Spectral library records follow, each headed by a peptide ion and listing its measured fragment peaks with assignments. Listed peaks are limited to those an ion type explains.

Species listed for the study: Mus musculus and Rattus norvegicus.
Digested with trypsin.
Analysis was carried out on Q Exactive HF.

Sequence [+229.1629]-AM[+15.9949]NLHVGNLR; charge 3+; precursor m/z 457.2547
110.071;100 "imm H"
112.086;6 "imm R-NH3"
158.091;16 "y1-NH3"
172.070;7 "GN internal"
175.118;34 "y1"
230.169;32 "whole tag"
251.148;5 "LH internal"
273.211;10 "a1"
301.205;19 "b1"
348.198;11 "y6 2+"
384.242;16 "b2-CH4SO"
435.921;25 "p-CH4SO 3+"
448.240;10 "b2"
459.264;39 "y4"
498.285;27 "b3-CH4SO"
534.288;6 "a3"
558.332;45 "y5"
562.282;21 "b3"
611.368;18 "b4-CH4SO"
675.367;12 "b4"
695.390;17 "y6"
Conf.: 0.99

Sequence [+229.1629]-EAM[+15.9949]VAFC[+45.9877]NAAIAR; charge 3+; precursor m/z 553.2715
120.080;77 "imm F"
158.092;7 "y1-NH3"
175.118;34 "y1"
230.169;73 "whole tag"
264.045;10 "C[+45.9877]N internal"
331.216;21 "a1"
335.082;11 "C[+45.9877]NA internal"
359.210;49 "b1"
359.237;8 "y3"
402.252;18 "a2"
430.247;100 "b2"
430.273;12 "y4"
501.312;10 "y5"
513.284;24 "b3-CH4SO"
577.282;79 "b3"
612.354;19 "b4-CH4SO"
615.354;34 "y6"
648.352;7 "a4"
676.349;49 "b4"
747.384;36 "b5"
764.349;32 "y7"
911.416;38 "y8"
Conf.: 0.99

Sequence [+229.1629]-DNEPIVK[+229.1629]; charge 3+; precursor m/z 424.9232
230.169;74 "whole tag"
345.196;5 "b1"
376.273;100 "y1"
475.341;71 "y2"
588.426;20 "y3"
685.337;43 "b4"
770.427;13 "a5"
798.417;6 "b5"
Conf.: 0.90

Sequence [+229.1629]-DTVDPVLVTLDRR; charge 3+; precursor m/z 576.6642
112.086;6 "imm R-NH3"
157.107;5 "y1-H2O"
158.091;8 "y1-NH3"
166.113;38 "y2 2+"
169.132;14 "PV-CO internal"
175.118;40 "y1"
197.127;11 "PV internal"
230.169;52 "whole tag"
314.191;5 "y2-NH3"
331.217;14 "y2"
345.195;18 "b1"
418.248;10 "a2"
446.242;26 "b2"
517.315;7 "a3"
534.827;46 "y9 2+"
545.307;11 "b3"
643.350;6 "y5-NH3"
660.335;100 "b4"
757.388;5 "b5"
856.457;16 "b6"
969.539;5 "b7"
1397.763;8 "b11"
Conf.: 0.99

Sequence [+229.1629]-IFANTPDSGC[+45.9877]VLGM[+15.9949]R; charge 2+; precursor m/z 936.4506
112.086;2 "imm R-NH3"
120.080;5 "imm F"
158.091;4 "y1-NH3"
175.118;7 "y1"
230.169;53 "whole tag"
294.055;3 "SGC[+45.9877] internal"
300.117;2 "PDS internal"
315.257;17 "a1"
343.252;23 "b1"
462.325;4 "a2"
490.319;13 "b2"
561.356;8 "b3"
675.399;8 "b4"
748.453;3 "a5"
776.446;9 "b5"
820.376;12 "y8-CH4SO"
884.373;3 "y8"
904.451;100 "p-CH4SO 2+"
988.525;9 "b7"
1032.457;5 "y10-CH4SO"
1096.450;3 "y10"
1247.544;3 "y12-CH4SO"
1318.578;4 "y13-CH4SO"
1465.643;6 "y14-CH4SO"
Conf.: 0.99